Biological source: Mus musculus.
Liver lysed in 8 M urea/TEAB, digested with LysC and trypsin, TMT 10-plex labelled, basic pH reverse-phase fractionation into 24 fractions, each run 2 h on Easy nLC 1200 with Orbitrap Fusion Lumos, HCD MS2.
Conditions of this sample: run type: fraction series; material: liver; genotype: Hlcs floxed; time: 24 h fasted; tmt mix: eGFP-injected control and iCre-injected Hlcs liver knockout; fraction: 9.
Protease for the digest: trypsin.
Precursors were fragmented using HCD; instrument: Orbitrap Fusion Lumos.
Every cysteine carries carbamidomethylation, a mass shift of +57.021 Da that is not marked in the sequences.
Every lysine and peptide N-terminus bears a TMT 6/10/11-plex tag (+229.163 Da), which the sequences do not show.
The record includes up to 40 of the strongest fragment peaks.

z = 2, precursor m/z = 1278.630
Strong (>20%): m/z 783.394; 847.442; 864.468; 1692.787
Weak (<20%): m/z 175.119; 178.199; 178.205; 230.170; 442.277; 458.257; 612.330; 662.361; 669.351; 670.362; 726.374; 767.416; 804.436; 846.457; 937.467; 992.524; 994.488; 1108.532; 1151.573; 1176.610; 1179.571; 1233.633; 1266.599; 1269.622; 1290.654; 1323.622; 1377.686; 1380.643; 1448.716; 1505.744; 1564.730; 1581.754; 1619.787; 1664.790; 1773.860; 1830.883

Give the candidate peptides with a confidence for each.
  GGGGPGGGGPGGGGASGGPSQPPGGGGPGIR (near certain)

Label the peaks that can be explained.
y10+ 864.468
y10-NH3+ 847.442
b21+ 1692.787
b9+ 783.394
y9+ 767.416
y15+ 1290.654
y13+ 1176.610
b7+ 669.351
b8+ 726.374
y22+ 1773.860
b18+ 1380.643
b4+ 458.257
whole tag 230.170
y16+ 1377.686
prec-H2O++ 1269.622
b15+ 1179.571
a21+ 1664.790
y14+ 1233.633
b17+ 1323.622
b16+ 1266.599
y20+ 1619.787
b11+ 937.467
b6+ 612.330
b20+ 1564.730
y1+ 175.119
b12+ 994.488
b14+ 1108.532
a15+ 1151.573
y4+ 442.277
y18+ 1505.744
y23+ 1830.883
y11+ 992.524
y17+ 1448.716
y8+ 670.362

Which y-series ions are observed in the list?
y1, y4, y8, y9, y10, y11, y13, y14, y15, y16, y17, y18, y20, y22 and y23.

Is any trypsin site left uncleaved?
Missed sites: 0.

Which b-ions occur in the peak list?
b4, b6, b7, b8, b9, b11, b12, b14, b15, b16, b17, b18, b20 and b21.

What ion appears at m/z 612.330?
m/z 612.330 is due to b6+, that is, the first 6 residues (GGGGPG), charge 1+.